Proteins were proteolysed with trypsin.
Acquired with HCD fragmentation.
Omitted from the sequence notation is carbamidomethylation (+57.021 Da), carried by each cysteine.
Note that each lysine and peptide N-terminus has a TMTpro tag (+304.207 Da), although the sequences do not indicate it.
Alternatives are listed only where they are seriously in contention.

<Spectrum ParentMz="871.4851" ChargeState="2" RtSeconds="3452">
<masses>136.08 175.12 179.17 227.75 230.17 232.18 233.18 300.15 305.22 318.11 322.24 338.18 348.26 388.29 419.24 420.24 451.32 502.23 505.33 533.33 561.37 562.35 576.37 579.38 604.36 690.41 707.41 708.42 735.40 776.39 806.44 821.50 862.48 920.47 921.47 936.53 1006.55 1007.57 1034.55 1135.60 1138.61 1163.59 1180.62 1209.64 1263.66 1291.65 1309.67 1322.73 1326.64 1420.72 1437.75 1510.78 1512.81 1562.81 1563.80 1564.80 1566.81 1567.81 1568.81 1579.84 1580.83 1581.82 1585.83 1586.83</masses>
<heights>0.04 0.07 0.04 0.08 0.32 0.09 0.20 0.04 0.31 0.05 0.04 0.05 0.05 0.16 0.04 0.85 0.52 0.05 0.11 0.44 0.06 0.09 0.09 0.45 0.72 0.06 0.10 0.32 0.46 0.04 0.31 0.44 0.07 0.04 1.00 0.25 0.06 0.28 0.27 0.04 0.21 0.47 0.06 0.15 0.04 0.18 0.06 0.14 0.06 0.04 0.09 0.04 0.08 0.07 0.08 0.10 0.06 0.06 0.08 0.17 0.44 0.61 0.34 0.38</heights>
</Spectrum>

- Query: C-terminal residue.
  It is lysine (K).

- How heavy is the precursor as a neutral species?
  Neutral mass = 2 × (m/z − 1.00728) = 1740.956 Da.

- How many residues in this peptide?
  A total of 10 residues.

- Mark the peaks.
  y1 at 451.32, y2 at 579.38, y3 at 708.42, y4 at 821.50, y5 at 936.53, y6 at 1007.57, y7 at 1138.61, y8 at 1209.64, y9 at 1322.73, b1 at 420.24, b2 at 533.33, b3 at 604.36, b4 at 735.40, b5 at 806.44, b6 at 921.47, b7 at 1034.55, b8 at 1163.59, b9 at 1291.65, y2-H2O at 561.37, y2-NH3 at 562.35, y3-H2O at 690.41, a2 at 505.33, a3 at 576.37, a4 at 707.41, a7 at 1006.55, a8 at 1135.60, a9 at 1263.66, parent-H2O++ at 862.48, int. ADL at 300.15, int. MAD at 318.11, cleaved tag at 305.22

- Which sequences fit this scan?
  DLAMADLEQK (0.99)

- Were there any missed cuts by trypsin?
  No, none.

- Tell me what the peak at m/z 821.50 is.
  The signal at m/z 821.50 is annotated y4: the last 4 residues (LEQK), charge 1+.